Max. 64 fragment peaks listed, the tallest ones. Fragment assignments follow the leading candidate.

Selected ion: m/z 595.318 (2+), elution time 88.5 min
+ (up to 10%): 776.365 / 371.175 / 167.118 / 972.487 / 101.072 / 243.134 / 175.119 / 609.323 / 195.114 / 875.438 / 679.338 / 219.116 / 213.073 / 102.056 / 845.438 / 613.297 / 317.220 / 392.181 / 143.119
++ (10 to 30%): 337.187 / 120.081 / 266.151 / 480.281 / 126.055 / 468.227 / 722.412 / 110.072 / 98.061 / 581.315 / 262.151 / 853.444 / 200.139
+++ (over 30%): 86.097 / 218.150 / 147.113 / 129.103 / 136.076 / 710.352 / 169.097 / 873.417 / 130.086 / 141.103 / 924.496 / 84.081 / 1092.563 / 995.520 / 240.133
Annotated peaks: K-17 immonium (84.081); L/I immonium (86.097); E immonium (102.056); y1-18 (129.103); y1-17 (130.086); Y immonium (136.076); int. PA-28 (141.103); y1 (147.113); a2 (167.118); int. PA (169.097); b2 (195.114); y2-18 (200.139); y2 (218.150); int. PAA (240.133); int. LE (243.134); b3 (266.151); y3 (317.220); b4 (337.187); int. PAAM (371.175); int. EYV (392.181); b5 (468.227); y4 (480.281); b6 (581.315); y5 (609.323); b7 (710.352); y6 (722.412); y7 (853.444); b8 (873.417); y8 (924.496); b9 (972.487); y9 (995.520); y10 (1092.563)
Candidate: PPAAMLEYVAK
Certainty: 99%
Modifications: none
Elemental formula: C55H88N12O15S
Explained intensity: 88%
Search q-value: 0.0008
Measured neutral mass: 1188.621 Da
Peptide ends: one end was not made by the enzyme
Order taken from the database: none

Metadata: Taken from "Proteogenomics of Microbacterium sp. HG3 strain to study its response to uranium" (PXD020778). The material is from Microbacterium sp. Sample conditions: strain: HG3. enzyme=trypsin. Instrument of acquisition: Q Exactive HF.